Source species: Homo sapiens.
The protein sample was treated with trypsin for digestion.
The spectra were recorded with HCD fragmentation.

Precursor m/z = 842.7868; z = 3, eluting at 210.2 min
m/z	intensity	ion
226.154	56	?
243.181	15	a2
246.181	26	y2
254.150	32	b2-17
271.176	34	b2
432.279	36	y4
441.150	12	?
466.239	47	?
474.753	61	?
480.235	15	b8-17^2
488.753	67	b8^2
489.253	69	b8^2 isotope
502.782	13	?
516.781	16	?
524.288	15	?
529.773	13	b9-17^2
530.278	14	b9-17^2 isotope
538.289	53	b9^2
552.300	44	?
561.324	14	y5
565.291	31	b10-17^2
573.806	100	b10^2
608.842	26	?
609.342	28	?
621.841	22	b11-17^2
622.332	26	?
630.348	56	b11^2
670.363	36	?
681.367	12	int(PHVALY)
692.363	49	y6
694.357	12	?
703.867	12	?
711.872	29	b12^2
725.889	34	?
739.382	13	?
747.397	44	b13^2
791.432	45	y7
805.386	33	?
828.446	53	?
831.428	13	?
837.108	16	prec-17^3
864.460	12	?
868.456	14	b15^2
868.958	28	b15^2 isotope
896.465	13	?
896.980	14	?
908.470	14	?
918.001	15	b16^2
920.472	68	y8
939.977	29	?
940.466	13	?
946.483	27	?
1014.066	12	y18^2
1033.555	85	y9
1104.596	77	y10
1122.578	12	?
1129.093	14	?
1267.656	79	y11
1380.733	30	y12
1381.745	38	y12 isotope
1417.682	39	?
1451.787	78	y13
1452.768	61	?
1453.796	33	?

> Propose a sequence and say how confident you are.
(+43.01)-KVNDKNPHVALYALEVMESVVK - 0.99

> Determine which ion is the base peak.
The identity of the m/z 573.806 peak is b10^2: the first 10 residues (KVNDKNPHVA), charge 2+.

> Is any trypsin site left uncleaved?
missed=2; after K1 and K5.

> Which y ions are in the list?
y2, y4, y5, y6, y7, y8, y9, y10, y11, y12, y13 and y18.